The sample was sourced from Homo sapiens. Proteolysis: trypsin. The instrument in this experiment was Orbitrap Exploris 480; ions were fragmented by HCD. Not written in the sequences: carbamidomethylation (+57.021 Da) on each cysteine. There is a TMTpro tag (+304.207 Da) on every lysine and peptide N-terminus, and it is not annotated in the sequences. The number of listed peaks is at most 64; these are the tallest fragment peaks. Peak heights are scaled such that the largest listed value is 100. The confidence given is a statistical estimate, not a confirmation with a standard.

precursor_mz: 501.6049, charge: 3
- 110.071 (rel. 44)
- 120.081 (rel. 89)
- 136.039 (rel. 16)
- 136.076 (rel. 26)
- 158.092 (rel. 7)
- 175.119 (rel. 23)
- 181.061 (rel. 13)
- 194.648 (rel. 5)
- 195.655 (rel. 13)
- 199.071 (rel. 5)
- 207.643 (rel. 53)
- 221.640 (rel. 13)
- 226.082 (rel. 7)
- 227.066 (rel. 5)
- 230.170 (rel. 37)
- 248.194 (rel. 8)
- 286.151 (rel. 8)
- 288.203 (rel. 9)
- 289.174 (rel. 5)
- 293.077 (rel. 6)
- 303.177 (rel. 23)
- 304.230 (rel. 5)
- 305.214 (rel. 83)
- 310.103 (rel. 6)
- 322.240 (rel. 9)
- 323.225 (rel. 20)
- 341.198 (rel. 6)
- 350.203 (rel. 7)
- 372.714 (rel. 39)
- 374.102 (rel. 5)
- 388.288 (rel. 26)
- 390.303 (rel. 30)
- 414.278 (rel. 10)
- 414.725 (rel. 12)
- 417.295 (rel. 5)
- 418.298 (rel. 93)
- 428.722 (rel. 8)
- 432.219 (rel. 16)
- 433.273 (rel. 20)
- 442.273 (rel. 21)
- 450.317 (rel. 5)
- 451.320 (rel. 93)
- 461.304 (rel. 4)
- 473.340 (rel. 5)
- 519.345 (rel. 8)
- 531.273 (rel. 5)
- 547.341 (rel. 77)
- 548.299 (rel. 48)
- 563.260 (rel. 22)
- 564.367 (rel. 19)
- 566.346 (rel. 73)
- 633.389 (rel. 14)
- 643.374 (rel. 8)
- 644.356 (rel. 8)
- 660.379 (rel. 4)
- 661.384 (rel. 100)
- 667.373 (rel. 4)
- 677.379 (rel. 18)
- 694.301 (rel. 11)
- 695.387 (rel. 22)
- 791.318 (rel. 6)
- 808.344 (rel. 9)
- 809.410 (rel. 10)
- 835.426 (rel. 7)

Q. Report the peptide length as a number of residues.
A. 7 amino acid residues.

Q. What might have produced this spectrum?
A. IENM(+15.99)EDK
ID confidence: 0.99

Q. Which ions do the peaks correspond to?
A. 451.320 [y_1], 566.346 [y_2], 695.387 [y_3], 418.298 [b_1], 547.341 [b_2], 661.384 [b_3], 677.379 [y_3-H2O], 643.374 [b_3-H2O], 644.356 [b_3-NH3], 390.303 [a_1], 519.345 [a_2], 633.389 [a_3], 305.214 [tag ion]
Apparently also in the isolation window: QDFNMMEQR, 3+, precursor 501.57. Ions: 175.119 [y_1], 303.177 [y_2], 432.219 [y_3], 548.299 [b_2], 563.260 [y_4], 694.301 [y_5], 808.344 [y_6], 809.410 [b_4]